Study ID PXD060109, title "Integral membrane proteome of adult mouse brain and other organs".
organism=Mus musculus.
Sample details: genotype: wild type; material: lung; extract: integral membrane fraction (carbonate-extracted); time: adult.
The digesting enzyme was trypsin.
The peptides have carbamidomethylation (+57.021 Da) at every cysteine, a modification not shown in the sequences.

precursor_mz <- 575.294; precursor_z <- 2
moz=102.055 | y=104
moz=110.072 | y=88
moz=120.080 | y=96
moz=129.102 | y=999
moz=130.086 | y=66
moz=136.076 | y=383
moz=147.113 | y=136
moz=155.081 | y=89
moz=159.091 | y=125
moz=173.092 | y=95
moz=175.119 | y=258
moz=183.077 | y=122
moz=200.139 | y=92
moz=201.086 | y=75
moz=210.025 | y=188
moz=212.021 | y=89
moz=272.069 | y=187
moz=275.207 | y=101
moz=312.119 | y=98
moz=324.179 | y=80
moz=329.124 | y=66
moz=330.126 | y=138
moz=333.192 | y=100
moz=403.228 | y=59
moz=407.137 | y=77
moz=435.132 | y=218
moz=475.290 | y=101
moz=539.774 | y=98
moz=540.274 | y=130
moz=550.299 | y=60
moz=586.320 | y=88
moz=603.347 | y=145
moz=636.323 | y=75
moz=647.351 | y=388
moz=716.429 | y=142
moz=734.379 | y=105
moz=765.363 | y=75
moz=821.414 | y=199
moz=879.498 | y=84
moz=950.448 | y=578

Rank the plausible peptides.
AKGQEQWFR (99%)

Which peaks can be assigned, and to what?
- 950.448: y(7)
- 175.119: y(1)
- 540.274: y(8)^2 iso1
- 159.091: immonium W
- 102.055: immonium E
- 539.774: y(8)^2
- 120.080: immonium F
- 200.139: b(2)
- 765.363: y(5)
- 636.323: y(4)